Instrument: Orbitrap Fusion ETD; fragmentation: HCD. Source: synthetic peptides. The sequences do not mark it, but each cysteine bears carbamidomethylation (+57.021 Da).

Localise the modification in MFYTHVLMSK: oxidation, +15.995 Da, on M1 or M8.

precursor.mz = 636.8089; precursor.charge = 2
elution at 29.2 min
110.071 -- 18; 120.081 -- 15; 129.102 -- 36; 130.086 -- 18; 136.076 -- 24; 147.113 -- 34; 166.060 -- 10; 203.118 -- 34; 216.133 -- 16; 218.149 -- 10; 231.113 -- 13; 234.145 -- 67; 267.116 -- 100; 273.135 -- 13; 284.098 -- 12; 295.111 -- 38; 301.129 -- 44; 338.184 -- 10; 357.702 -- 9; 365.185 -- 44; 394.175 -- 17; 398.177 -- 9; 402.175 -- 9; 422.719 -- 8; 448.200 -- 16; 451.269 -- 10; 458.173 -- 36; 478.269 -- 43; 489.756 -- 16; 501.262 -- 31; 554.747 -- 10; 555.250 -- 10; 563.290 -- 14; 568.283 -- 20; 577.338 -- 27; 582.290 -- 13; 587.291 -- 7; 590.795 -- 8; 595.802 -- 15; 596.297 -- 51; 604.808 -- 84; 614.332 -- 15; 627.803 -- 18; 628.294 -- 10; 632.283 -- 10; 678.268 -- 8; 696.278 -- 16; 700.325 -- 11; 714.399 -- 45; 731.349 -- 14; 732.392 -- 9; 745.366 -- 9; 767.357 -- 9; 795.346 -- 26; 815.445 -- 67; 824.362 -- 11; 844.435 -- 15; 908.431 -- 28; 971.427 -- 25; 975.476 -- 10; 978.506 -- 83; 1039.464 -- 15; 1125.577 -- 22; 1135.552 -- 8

Take y6+ at 714.399, y7+ at 815.445 and y8+ at 978.506: this evidence fits M1 and not M8. The modification is placed on M1, which gives M[Oxidation]FYTHVLMSK.

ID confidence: very high, 99%
Matched peaks: 147.113: y1+, 234.145: y2+, 365.185: y3+, 478.269: y4+, 577.338: y5+, 714.399: y6+, 357.702: y6++, 815.445: y7+, 978.506: y8+, 489.756: y8++, 1125.577: y9+, 563.290: y9++, 295.111: b2+, 458.173: b3+, 696.278: b5+, 795.346: b6+, 398.177: b6++, 908.431: b7+, 1039.464: b8+, 129.102: y1-H2O+, 130.086: y1-NH3+, 216.133: y2-H2O+, 231.113: b2-CH4SO+, 394.175: b3-CH4SO+, 632.283: b5-CH4SO+, 678.268: b5-H2O+, 731.349: b6-CH4SO+, 844.435: b7-CH4SO+, 975.476: b8-CH4SO+, 554.747: b9-H2O++, 267.116: a2+, 767.357: a6+, 604.808: parent-CH4SO++, 627.803: parent-H2O++, 628.294: parent-NH3++, 338.184: THV internal, 402.175: YTH internal, 451.269: THVL internal, 110.071: imm H, 120.081: imm F, 136.076: imm Y, 555.250: b9-H2O++ 13C